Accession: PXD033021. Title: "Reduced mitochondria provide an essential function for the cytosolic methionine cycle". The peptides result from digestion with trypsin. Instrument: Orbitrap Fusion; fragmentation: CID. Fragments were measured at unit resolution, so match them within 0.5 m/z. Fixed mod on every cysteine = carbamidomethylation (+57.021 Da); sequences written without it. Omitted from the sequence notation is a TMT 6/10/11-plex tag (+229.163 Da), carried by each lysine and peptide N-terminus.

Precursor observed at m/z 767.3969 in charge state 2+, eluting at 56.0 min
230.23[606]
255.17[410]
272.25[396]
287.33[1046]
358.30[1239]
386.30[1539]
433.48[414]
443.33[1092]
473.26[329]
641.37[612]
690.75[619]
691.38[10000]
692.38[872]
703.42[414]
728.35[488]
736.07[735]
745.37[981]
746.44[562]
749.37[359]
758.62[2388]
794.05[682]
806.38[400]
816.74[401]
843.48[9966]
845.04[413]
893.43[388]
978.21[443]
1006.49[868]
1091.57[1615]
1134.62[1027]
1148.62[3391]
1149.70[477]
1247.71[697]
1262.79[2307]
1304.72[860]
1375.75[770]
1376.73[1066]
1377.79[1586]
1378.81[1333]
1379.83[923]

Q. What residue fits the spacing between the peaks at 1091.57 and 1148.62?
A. Observed difference: 57.05. Matching residue: glycine (G). Residue mass: 57.02.

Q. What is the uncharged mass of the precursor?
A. 1532.779 Da, found by subtracting 1.00728 from the m/z and multiplying the difference by 2.

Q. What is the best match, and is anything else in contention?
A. GVGPTSDYQQPR (prob. 99%)

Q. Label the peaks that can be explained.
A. 272.25: y2 | 691.38: y5 | 806.38: y6 | 893.43: y7 | 1091.57: y9 | 1148.62: y10 | 1247.71: y11 | 287.33: b1 | 386.30: b2 | 443.33: b3 | 641.37: b5 | 728.35: b6 | 843.48: b7 | 1006.49: b8 | 1134.62: b9 | 1262.79: b10 | 255.17: y2-NH3 | 358.30: a2 | 758.62: p-H2O++ | 692.38: y5 isotope | 1149.70: y10 isotope

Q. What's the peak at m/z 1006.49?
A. The ion observed at m/z 1006.49 is b8. It represents the first 8 residues (GVGPTSDY), charge 1+.

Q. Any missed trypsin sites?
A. It has none.

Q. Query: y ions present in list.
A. y2, y5, y6, y7, y9, y10 and y11.

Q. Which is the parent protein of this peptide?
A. O-acetyl-ADP-ribose deacetylase MACROD2 (PAPYR_2483, A0ABQ8UTI7), residues 14 to 25.